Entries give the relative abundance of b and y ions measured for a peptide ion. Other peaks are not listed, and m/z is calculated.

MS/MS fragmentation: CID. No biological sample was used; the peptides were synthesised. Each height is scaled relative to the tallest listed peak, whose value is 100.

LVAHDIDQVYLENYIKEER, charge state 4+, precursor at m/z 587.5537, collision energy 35
m/z:678.843; height:100; ion:y_10++
m/z:496.264; height:20; ion:b_9++
m/z:452.898; height:18; ion:y_10+++
m/z:728.378; height:18; ion:y_11++
m/z:446.730; height:14; ion:b_8++
m/z:597.312; height:13; ion:y_9++
m/z:892.452; height:11; ion:b_8
m/z:540.770; height:9; ion:y_8++
m/z:712.352; height:8; ion:y_17+++
m/z:577.796; height:8; ion:b_10++
m/z:991.521; height:6; ion:b_9
m/z:485.921; height:5; ion:y_11+++
m/z:433.204; height:4; ion:y_3
m/z:528.607; height:3; ion:y_12+++
m/z:792.407; height:3; ion:y_12++
m/z:382.701; height:3; ion:b_7++
m/z:764.394; height:3; ion:b_7
m/z:476.248; height:3; ion:y_7++
m/z:674.383; height:3; ion:y_5
m/z:561.299; height:3; ion:y_4
m/z:745.374; height:2; ion:y_18+++
m/z:566.949; height:2; ion:y_13+++
m/z:634.338; height:2; ion:b_11++
m/z:649.367; height:2; ion:b_6
m/z:536.283; height:1; ion:b_5
m/z:213.160; height:1; ion:b_2
m/z:398.544; height:1; ion:y_9+++
m/z:849.920; height:1; ion:y_13++
m/z:304.162; height:1; ion:y_2
m/z:639.004; height:1; ion:b_16+++
m/z:837.412; height:1; ion:b_14++
m/z:837.446; height:1; ion:y_6
m/z:325.187; height:1; ion:b_6++
m/z:421.256; height:1; ion:b_4
m/z:698.859; height:1; ion:b_12++
m/z:725.032; height:1; ion:b_18+++
m/z:951.489; height:1; ion:y_7
m/z:281.153; height:1; ion:y_4++
m/z:360.849; height:1; ion:y_8+++
m/z:419.227; height:1; ion:y_6++
m/z:688.673; height:1; ion:y_16+++
m/z:1154.584; height:1; ion:b_10
m/z:211.132; height:1; ion:b_4++
m/z:755.880; height:1; ion:b_13++
m/z:958.002; height:1; ion:b_16++
m/z:175.119; height:1; ion:y_1
m/z:604.644; height:1; ion:y_14+++
m/z:279.820; height:1; ion:y_6+++
m/z:317.835; height:1; ion:y_7+++
m/z:284.197; height:1; ion:b_3
m/z:217.106; height:1; ion:y_3++
m/z:337.695; height:1; ion:y_5++
m/z:906.462; height:1; ion:y_14++
m/z:268.645; height:1; ion:b_5++
m/z:1032.505; height:1; ion:y_16++
m/z:1080.532; height:1; ion:y_8

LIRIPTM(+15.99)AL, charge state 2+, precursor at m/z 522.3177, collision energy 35
m/z:456.770; height:100; ion:b_8++
m/z:496.361; height:30; ion:b_4
m/z:548.275; height:25; ion:y_5
m/z:817.460; height:19; ion:y_7
m/z:383.277; height:18; ion:b_3
m/z:661.359; height:18; ion:y_6
m/z:841.496; height:18; ion:b_7
m/z:421.252; height:15; ion:b_7++
m/z:912.534; height:7; ion:b_8
m/z:203.139; height:7; ion:y_2
m/z:694.461; height:5; ion:b_6
m/z:227.175; height:4; ion:b_2
m/z:350.174; height:3; ion:y_3
m/z:465.776; height:3; ion:y_8++
m/z:593.413; height:2; ion:b_5
m/z:451.222; height:2; ion:y_4
m/z:930.544; height:2; ion:y_8
m/z:409.234; height:1; ion:y_7++
m/z:347.734; height:1; ion:b_6++
m/z:297.210; height:1; ion:b_5++

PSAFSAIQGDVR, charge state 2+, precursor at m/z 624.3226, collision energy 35
m/z:974.458; height:100; ion:b_10
m/z:845.448; height:99; ion:y_8
m/z:274.187; height:92; ion:y_2
m/z:574.294; height:64; ion:y_5
m/z:687.378; height:59; ion:y_6
m/z:758.416; height:52; ion:y_7
m/z:992.516; height:42; ion:y_9
m/z:446.236; height:41; ion:y_4
m/z:1063.553; height:33; ion:y_10
m/z:802.409; height:28; ion:b_8
m/z:674.351; height:24; ion:b_7
m/z:403.198; height:20; ion:b_4
m/z:561.267; height:19; ion:b_6
m/z:1150.585; height:15; ion:y_11
m/z:256.129; height:15; ion:b_3
m/z:490.230; height:13; ion:b_5
m/z:575.796; height:10; ion:y_11++
m/z:1073.526; height:7; ion:b_11
m/z:389.214; height:4; ion:y_3
m/z:185.092; height:4; ion:b_2
m/z:859.431; height:4; ion:b_9
m/z:532.280; height:3; ion:y_10++
m/z:496.762; height:2; ion:y_9++
m/z:175.119; height:1; ion:y_1
m/z:344.193; height:1; ion:y_6++
m/z:423.227; height:1; ion:y_8++

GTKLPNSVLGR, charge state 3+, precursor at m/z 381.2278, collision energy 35
m/z:345.224; height:100; ion:y_3
m/z:399.229; height:64; ion:b_8++
m/z:232.140; height:20; ion:y_2
m/z:492.303; height:19; ion:y_9++
m/z:371.714; height:15; ion:y_7++
m/z:455.771; height:14; ion:b_9++
m/z:444.293; height:13; ion:y_4
m/z:349.695; height:11; ion:b_7++
m/z:531.325; height:9; ion:y_5
m/z:222.650; height:8; ion:y_4++
m/z:159.076; height:7; ion:b_2
m/z:400.255; height:7; ion:b_4
m/z:306.179; height:6; ion:b_6++
m/z:266.166; height:6; ion:y_5++
m/z:698.383; height:5; ion:b_7
m/z:611.351; height:5; ion:b_6
m/z:175.119; height:4; ion:y_1
m/z:173.116; height:4; ion:y_3++
m/z:428.256; height:3; ion:y_8++
m/z:484.282; height:3; ion:b_10++
m/z:497.308; height:2; ion:b_5
m/z:287.171; height:2; ion:b_3
m/z:323.188; height:2; ion:y_6++
m/z:797.452; height:2; ion:b_8
m/z:249.158; height:1; ion:b_5++
m/z:645.368; height:1; ion:y_6
m/z:144.089; height:1; ion:b_3++
m/z:855.505; height:1; ion:y_8
m/z:116.574; height:1; ion:y_2++

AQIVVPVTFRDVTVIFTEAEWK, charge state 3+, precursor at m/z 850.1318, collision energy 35
m/z:1019.536; height:100; ion:y_17++
m/z:1175.146; height:90; ion:y_20++
m/z:1118.604; height:87; ion:y_19++
m/z:1069.070; height:45; ion:y_18++
m/z:763.362; height:17; ion:y_6
m/z:763.440; height:17; ion:b_14++
m/z:819.983; height:12; ion:b_15++
m/z:910.430; height:11; ion:y_7
m/z:511.324; height:10; ion:b_5
m/z:719.367; height:9; ion:y_12++
m/z:1023.515; height:8; ion:y_8
m/z:1108.602; height:7; ion:b_20++
m/z:1201.641; height:7; ion:b_21++
m/z:1044.080; height:6; ion:b_19++
m/z:412.255; height:6; ion:b_4
m/z:893.517; height:6; ion:b_16++
m/z:663.382; height:5; ion:b_12++
m/z:1223.631; height:5; ion:y_10
m/z:313.187; height:5; ion:b_3
m/z:1008.562; height:4; ion:b_18++
m/z:955.561; height:4; ion:b_9
m/z:797.417; height:4; ion:y_13++
m/z:662.314; height:4; ion:y_5
m/z:1122.583; height:4; ion:y_9
m/z:533.272; height:3; ion:y_4
m/z:808.493; height:3; ion:b_8
m/z:512.261; height:3; ion:y_8++
m/z:713.906; height:3; ion:b_13++
m/z:921.475; height:3; ion:y_15++
m/z:944.041; height:3; ion:b_17++
m/z:613.848; height:2; ion:b_11++
m/z:462.235; height:2; ion:y_3
m/z:1111.662; height:2; ion:b_10
m/z:333.192; height:2; ion:y_2
m/z:707.445; height:2; ion:b_7
m/z:1525.874; height:2; ion:b_14
m/z:612.319; height:2; ion:y_10++
m/z:1325.758; height:2; ion:b_12
m/z:608.377; height:1; ion:b_6
m/z:1226.689; height:1; ion:b_11
m/z:556.335; height:1; ion:b_10++
m/z:1437.726; height:1; ion:y_12
m/z:382.185; height:1; ion:y_6++
m/z:561.795; height:1; ion:y_9++
m/z:1426.805; height:1; ion:b_13
m/z:1638.958; height:1; ion:b_15
m/z:267.140; height:1; ion:y_4++
m/z:1322.699; height:1; ion:y_11

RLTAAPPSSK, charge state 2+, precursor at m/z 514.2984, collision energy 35
m/z:794.452; height:100; ion:b_8
m/z:881.484; height:68; ion:b_9
m/z:418.230; height:52; ion:y_4
m/z:442.277; height:51; ion:b_4
m/z:610.367; height:39; ion:b_6
m/z:234.145; height:31; ion:y_2
m/z:305.687; height:22; ion:b_6++
m/z:871.488; height:15; ion:y_9
m/z:586.320; height:13; ion:y_6
m/z:354.214; height:12; ion:b_7++
m/z:321.177; height:10; ion:y_3
m/z:758.404; height:9; ion:y_8
m/z:441.246; height:7; ion:b_9++
m/z:371.240; height:6; ion:b_3
m/z:657.357; height:5; ion:y_7
m/z:707.420; height:5; ion:b_7
m/z:397.730; height:4; ion:b_8++
m/z:270.192; height:3; ion:b_2
m/z:147.113; height:3; ion:y_1
m/z:257.161; height:2; ion:b_5++
m/z:436.248; height:2; ion:y_9++
m/z:379.706; height:1; ion:y_8++
m/z:258.145; height:1; ion:y_5++

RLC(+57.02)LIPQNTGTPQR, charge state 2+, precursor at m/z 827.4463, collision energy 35
m/z:998.501; height:100; ion:y_9
m/z:656.391; height:82; ion:b_5
m/z:1254.662; height:39; ion:b_11
m/z:773.390; height:25; ion:y_7
m/z:1497.784; height:24; ion:y_13
m/z:1479.774; height:22; ion:b_13
m/z:543.307; height:19; ion:b_4
m/z:1111.585; height:18; ion:y_10
m/z:498.276; height:15; ion:b_8++
m/z:400.230; height:12; ion:y_3
m/z:1384.700; height:12; ion:y_12
m/z:659.347; height:11; ion:y_6
m/z:1153.615; height:11; ion:b_10
m/z:995.545; height:9; ion:b_8
m/z:881.503; height:9; ion:b_7
m/z:1096.593; height:8; ion:b_9
m/z:1224.670; height:8; ion:y_11
m/z:558.299; height:8; ion:y_5
m/z:430.223; height:6; ion:b_3
m/z:499.754; height:6; ion:y_9++
m/z:387.199; height:6; ion:y_7++
m/z:749.396; height:4; ion:y_13++
m/z:753.444; height:4; ion:b_6
m/z:501.278; height:4; ion:y_4
m/z:441.255; height:3; ion:b_7++
m/z:740.390; height:2; ion:b_13++
m/z:548.800; height:2; ion:b_9++
m/z:901.449; height:2; ion:y_8
m/z:676.361; height:2; ion:b_12++
m/z:303.178; height:2; ion:y_2
m/z:270.192; height:1; ion:b_2
m/z:627.835; height:1; ion:b_11++
m/z:556.296; height:1; ion:y_10++
m/z:451.228; height:1; ion:y_8++
m/z:577.311; height:1; ion:b_10++

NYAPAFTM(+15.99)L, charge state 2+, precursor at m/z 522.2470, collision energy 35
m/z:664.309; height:100; ion:b_6
m/z:380.185; height:87; ion:y_3
m/z:695.343; height:82; ion:y_6
m/z:349.151; height:56; ion:b_3
m/z:278.114; height:34; ion:b_2
m/z:766.380; height:30; ion:y_7
m/z:912.392; height:25; ion:b_8
m/z:279.137; height:16; ion:y_2
m/z:765.357; height:14; ion:b_7
m/z:598.291; height:4; ion:y_5
m/z:527.253; height:3; ion:y_4
m/z:446.203; height:3; ion:b_4
m/z:929.444; height:1; ion:y_8
m/z:517.241; height:1; ion:b_5

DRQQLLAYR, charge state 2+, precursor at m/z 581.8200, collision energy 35
m/z:524.307; height:100; ion:y_8++
m/z:891.505; height:7; ion:y_7
m/z:825.458; height:7; ion:b_7
m/z:988.521; height:6; ion:b_8
m/z:522.303; height:5; ion:y_4
m/z:754.421; height:5; ion:b_6
m/z:409.219; height:4; ion:y_3
m/z:763.446; height:4; ion:y_6
m/z:635.388; height:4; ion:y_5
m/z:321.172; height:3; ion:b_5++
m/z:641.337; height:2; ion:b_5
m/z:528.253; height:2; ion:b_4
m/z:338.182; height:2; ion:y_2
m/z:175.119; height:2; ion:y_1
m/z:272.135; height:2; ion:b_2
m/z:400.194; height:1; ion:b_3
m/z:413.233; height:1; ion:b_7++
m/z:382.227; height:1; ion:y_6++
m/z:446.256; height:1; ion:y_7++
m/z:377.714; height:1; ion:b_6++
m/z:264.630; height:1; ion:b_4++
m/z:318.197; height:1; ion:y_5++
m/z:1047.606; height:1; ion:y_8

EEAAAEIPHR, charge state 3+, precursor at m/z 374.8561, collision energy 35
m/z:361.701; height:100; ion:y_6++
m/z:432.738; height:31; ion:y_8++
m/z:397.219; height:27; ion:y_7++
m/z:326.182; height:24; ion:y_5++
m/z:312.178; height:16; ion:y_2
m/z:261.661; height:11; ion:y_4++
m/z:409.231; height:4; ion:y_3
m/z:474.725; height:3; ion:b_9++
m/z:175.119; height:2; ion:y_1
m/z:522.315; height:2; ion:y_4
m/z:205.119; height:1; ion:y_3++
m/z:601.246; height:1; ion:b_6
m/z:259.092; height:1; ion:b_2
m/z:472.204; height:1; ion:b_5
m/z:497.259; height:1; ion:y_9++
m/z:330.130; height:1; ion:b_3
m/z:651.357; height:1; ion:y_5
m/z:156.593; height:1; ion:y_2++
m/z:401.167; height:1; ion:b_4
m/z:714.330; height:1; ion:b_7
m/z:722.394; height:1; ion:y_6
m/z:811.383; height:1; ion:b_8

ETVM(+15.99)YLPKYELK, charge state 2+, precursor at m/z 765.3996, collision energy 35
m/z:777.451; height:100; ion:y_6
m/z:1053.598; height:36; ion:y_8
m/z:890.535; height:35; ion:y_7
m/z:650.354; height:34; ion:y_10++
m/z:1270.602; height:30; ion:b_10
m/z:260.197; height:18; ion:y_2
m/z:1200.633; height:17; ion:y_9
m/z:600.820; height:14; ion:y_9++
m/z:700.878; height:13; ion:y_11++
m/z:552.303; height:13; ion:y_4
m/z:753.349; height:8; ion:b_6
m/z:1383.687; height:8; ion:b_11
m/z:1141.560; height:5; ion:b_9
m/z:680.398; height:4; ion:y_5
m/z:640.265; height:4; ion:b_5
m/z:389.229; height:4; ion:y_6++
m/z:389.239; height:4; ion:y_3
m/z:330.166; height:3; ion:b_3
m/z:477.201; height:3; ion:b_4
m/z:692.347; height:2; ion:b_11++
m/z:1299.702; height:1; ion:y_10
m/z:527.303; height:1; ion:y_8++
m/z:231.098; height:1; ion:b_2
m/z:445.771; height:1; ion:y_7++
m/z:1400.749; height:1; ion:y_11
m/z:850.401; height:1; ion:b_7
m/z:571.284; height:1; ion:b_9++

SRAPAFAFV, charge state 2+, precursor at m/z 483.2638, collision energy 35
m/z:424.724; height:100; ion:b_8++
m/z:701.373; height:24; ion:b_7
m/z:265.155; height:13; ion:y_2
m/z:848.441; height:7; ion:b_8
m/z:630.336; height:5; ion:b_6
m/z:351.190; height:4; ion:b_7++
m/z:336.192; height:2; ion:y_3
m/z:315.178; height:1; ion:b_3
m/z:722.387; height:1; ion:y_7
m/z:651.350; height:1; ion:y_6
m/z:244.140; height:1; ion:b_2
m/z:412.230; height:1; ion:b_4
m/z:439.748; height:1; ion:y_8++
m/z:483.260; height:1; ion:y_4
m/z:483.267; height:1; ion:b_5
m/z:554.297; height:1; ion:y_5
m/z:206.619; height:1; ion:b_4++
m/z:242.137; height:1; ion:b_5++

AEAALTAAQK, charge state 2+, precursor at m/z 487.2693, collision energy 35
m/z:773.452; height:100; ion:y_8
m/z:518.293; height:74; ion:y_5
m/z:631.377; height:63; ion:y_6
m/z:201.087; height:42; ion:b_2
m/z:456.245; height:42; ion:b_5
m/z:702.414; height:39; ion:y_7
m/z:417.246; height:29; ion:y_4
m/z:272.124; height:28; ion:b_3
m/z:343.161; height:26; ion:b_4
m/z:557.293; height:18; ion:b_6
m/z:346.208; height:15; ion:y_3
m/z:387.229; height:12; ion:y_8++
m/z:827.426; height:12; ion:b_9
m/z:628.330; height:9; ion:b_7
m/z:699.367; height:5; ion:b_8
m/z:275.171; height:4; ion:y_2
m/z:147.113; height:2; ion:y_1
m/z:316.192; height:2; ion:y_6++
m/z:451.751; height:2; ion:y_9++
m/z:351.711; height:1; ion:y_7++
m/z:902.494; height:1; ion:y_9